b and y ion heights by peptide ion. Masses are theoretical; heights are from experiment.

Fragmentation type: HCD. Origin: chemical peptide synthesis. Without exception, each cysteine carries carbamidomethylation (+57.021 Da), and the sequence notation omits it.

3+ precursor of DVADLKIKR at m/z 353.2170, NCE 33
175.119,45.0 y1
215.103,10.0 b2
272.700,23.0 y4^2+
286.140,2.0 b3
303.214,26.0 y2
329.242,64.0 y5^2+
386.756,26.0 y6^2+
416.298,100.0 y3
422.274,43.0 y7^2+
544.393,71.0 y4
657.477,20.0 y5
772.504,7.0 y6

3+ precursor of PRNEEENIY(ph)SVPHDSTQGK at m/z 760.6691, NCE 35
147.113,6.0 y1
204.134,11.0 y2
254.161,3.0 b2
313.648,2.0 b5^2+
332.193,1.0 y3
368.204,2.0 b3
378.170,3.0 b6^2+
386.683,20.0 y7^2+
435.209,49.0 y8^2+
491.733,8.0 b8^2+
497.247,5.0 b4
520.273,8.0 y5
613.248,7.0 b9^2+
626.289,9.0 b5
635.299,19.0 y6
706.298,2.0 b11^2+
755.332,17.0 b6
772.358,16.0 y7
869.411,100.0 y8
880.867,2.0 b14^2+
968.480,2.0 y9
982.459,15.0 b8
1055.512,7.0 y10
1298.541,3.0 y11
1312.521,5.0 b10
1411.589,10.0 b11

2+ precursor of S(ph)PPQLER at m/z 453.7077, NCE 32
175.119,16.0 y1
304.162,4.0 y2
321.682,17.0 y5^2+
370.208,24.0 y6^2+
417.246,13.0 y3
545.304,57.0 y4
642.357,100.0 y5
739.410,2.0 y6

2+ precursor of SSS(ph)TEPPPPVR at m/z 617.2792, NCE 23
175.071,2.0 b2
175.119,3.0 y1
331.703,24.0 y6^2+
371.240,3.0 y3
468.293,3.0 y4
565.346,8.0 y5
572.160,23.0 b5
662.398,100.0 y6
791.441,6.0 y7
892.489,3.0 y8

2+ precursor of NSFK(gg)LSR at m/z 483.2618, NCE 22
175.119,14.0 y1
202.082,44.0 b2
262.151,37.0 y2
309.190,3.0 y4^2+
349.151,19.0 b3
375.235,45.0 y3
382.724,57.0 y5^2+
426.240,100.0 y6^2+
591.289,16.0 b4
617.373,74.0 y4
704.373,14.0 b5
764.441,87.0 y5
791.405,7.0 b6
851.473,29.0 y6

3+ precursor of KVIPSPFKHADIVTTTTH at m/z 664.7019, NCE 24
156.077,22.9 y1
228.171,7.2 b2
257.124,6.0 y2
341.255,31.3 b3
358.172,2.4 y3
459.220,2.4 y4
517.811,2.4 b9^2+
548.275,14.5 y10^2+
553.329,8.4 b10^2+
560.267,7.2 y5
610.843,7.2 b11^2+
667.385,7.2 b12^2+
716.919,4.8 b13^2+
734.383,10.8 y13^2+
767.443,2.4 b14^2+
772.420,4.8 y7
777.899,4.8 y14^2+
826.426,100.0 y15^2+
868.491,2.4 b16^2+
882.968,30.1 y16^2+
887.447,6.0 y8
897.556,6.0 b8
919.015,6.0 b17^2+
932.502,10.8 y17^2+
958.484,6.0 y9
1095.543,3.6 y10

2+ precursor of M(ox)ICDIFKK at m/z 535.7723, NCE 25
147.113,28.6 y1
261.127,28.6 b2
275.208,14.3 y2
421.157,14.3 b3
422.276,14.3 y3
535.360,21.4 y4
536.184,21.4 b4
649.268,14.3 b5
650.387,14.3 y5
796.337,7.1 b6
810.418,100.0 y6
923.502,7.1 y7

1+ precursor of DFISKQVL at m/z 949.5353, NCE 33
132.102,7.0 y1
263.103,100.0 b2
359.229,7.0 y3
376.187,59.0 b3
463.219,40.0 b4
487.324,22.0 y4
574.356,17.0 y5
591.314,11.0 b5
687.440,3.0 y6
719.372,75.0 b6
818.441,28.0 b7
834.508,1.0 y7

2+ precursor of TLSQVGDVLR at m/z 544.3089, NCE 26
175.119,4.0 y1
215.139,38.0 b2
288.203,2.0 y2
302.171,6.0 b3
387.271,3.0 y3
393.727,3.0 y7^2+
430.230,12.0 b4
437.243,15.0 y8^2+
493.785,5.0 y9^2+
502.298,100.0 y4
529.298,7.0 b5
559.320,53.0 y5
658.388,36.0 y6
786.447,33.0 y7
873.479,100.0 y8

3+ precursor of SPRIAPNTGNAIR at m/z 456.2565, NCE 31
175.119,22.0 y1
227.642,3.0 b4^2+
263.161,12.0 b5^2+
288.203,14.0 y2
311.687,16.0 b6^2+
316.180,2.0 y6^2+
341.193,7.0 b3
359.240,24.0 y3
368.709,4.0 b7^2+
419.233,5.0 b8^2+
421.728,7.0 y8^2+
447.743,1.0 b9^2+
454.277,15.0 b4
473.283,37.0 y4
525.314,100.0 b5
530.305,62.0 y5
540.283,1.0 b11^2+
631.352,27.0 y6
736.410,30.0 b7
745.395,9.0 y7
842.448,2.0 y8

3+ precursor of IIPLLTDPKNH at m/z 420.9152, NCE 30
156.077,21.0 y1
227.175,28.0 b2
248.137,100.0 y4^2+
270.120,20.0 y2
324.228,19.0 b3
356.175,4.0 y6^2+
398.215,10.0 y3
412.717,12.0 y7^2+
469.259,7.0 y8^2+
495.267,70.0 y4
517.785,33.0 y9^2+
610.294,9.0 y5
711.342,21.0 y6
824.426,34.0 y7
937.510,8.0 y8

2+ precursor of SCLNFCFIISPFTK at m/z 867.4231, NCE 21
147.113,9.0 y1
248.070,47.0 b2
361.154,26.0 b3
475.197,7.0 b4
492.282,68.0 y4
579.314,100.0 y5
622.265,28.0 b5
692.398,34.0 y6
805.482,25.0 y7
952.550,25.0 y8
1042.448,22.0 b8
1112.581,54.0 y9
1155.533,27.0 b9
1242.565,11.0 b10
1259.649,28.0 y10
1373.692,20.0 y11
1486.776,8.0 y12

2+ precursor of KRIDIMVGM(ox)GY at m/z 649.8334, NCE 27
182.081,19.0 y1
239.103,22.0 y2
285.203,5.0 b2
379.223,2.0 b6^2+
386.138,18.0 y3
398.287,2.0 b3
443.159,26.0 y4
457.268,13.0 b8^2+
513.314,27.0 b4
530.786,34.0 b9^2+
542.228,17.0 y5
559.296,22.0 b10^2+
626.398,24.0 b5
673.268,11.0 y6
757.439,50.0 b6
786.352,4.0 y7
856.507,100.0 b7
913.529,38.0 b8
1060.564,16.0 b9
1117.586,7.0 b10